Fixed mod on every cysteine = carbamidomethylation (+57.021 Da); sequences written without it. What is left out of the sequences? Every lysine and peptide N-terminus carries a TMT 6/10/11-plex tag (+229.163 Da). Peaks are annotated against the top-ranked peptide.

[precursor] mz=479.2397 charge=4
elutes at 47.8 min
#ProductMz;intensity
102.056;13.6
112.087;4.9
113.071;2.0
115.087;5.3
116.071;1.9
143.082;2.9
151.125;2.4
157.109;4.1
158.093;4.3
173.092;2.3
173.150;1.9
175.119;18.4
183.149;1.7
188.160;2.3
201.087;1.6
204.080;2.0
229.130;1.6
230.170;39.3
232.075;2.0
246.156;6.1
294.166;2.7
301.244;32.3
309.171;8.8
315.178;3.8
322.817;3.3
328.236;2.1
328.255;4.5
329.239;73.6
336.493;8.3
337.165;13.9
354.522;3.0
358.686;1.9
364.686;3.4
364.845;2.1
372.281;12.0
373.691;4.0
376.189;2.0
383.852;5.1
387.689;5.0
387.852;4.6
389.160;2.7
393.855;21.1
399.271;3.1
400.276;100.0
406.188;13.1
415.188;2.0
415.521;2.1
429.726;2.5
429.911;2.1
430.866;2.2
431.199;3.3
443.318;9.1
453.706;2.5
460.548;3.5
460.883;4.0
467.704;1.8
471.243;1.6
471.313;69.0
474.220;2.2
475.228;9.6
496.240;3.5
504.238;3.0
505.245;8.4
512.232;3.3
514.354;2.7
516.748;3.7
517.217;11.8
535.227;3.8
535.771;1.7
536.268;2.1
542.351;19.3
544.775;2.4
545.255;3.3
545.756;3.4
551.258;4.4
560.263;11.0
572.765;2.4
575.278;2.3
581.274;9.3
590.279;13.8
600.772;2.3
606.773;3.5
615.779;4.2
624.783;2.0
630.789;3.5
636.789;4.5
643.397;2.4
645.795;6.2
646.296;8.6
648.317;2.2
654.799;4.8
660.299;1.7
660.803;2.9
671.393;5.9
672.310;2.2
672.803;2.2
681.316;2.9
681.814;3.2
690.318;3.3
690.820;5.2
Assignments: none
Candidate: unknown

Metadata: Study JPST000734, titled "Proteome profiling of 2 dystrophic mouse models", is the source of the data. Sample: Mus musculus. Sample details: strain: C57BL/6 background; material: tibialis anterior muscle; health: mixed: healthy and Duchenne muscular dystrophy models; time: 16 weeks of age; multiplexed genotypes: wild type, mdx, mdx52 (3 mice each); fraction: IEF fraction 49. The protease used was trypsin. MS instrument: Q Exactive | fragmentation: HCD.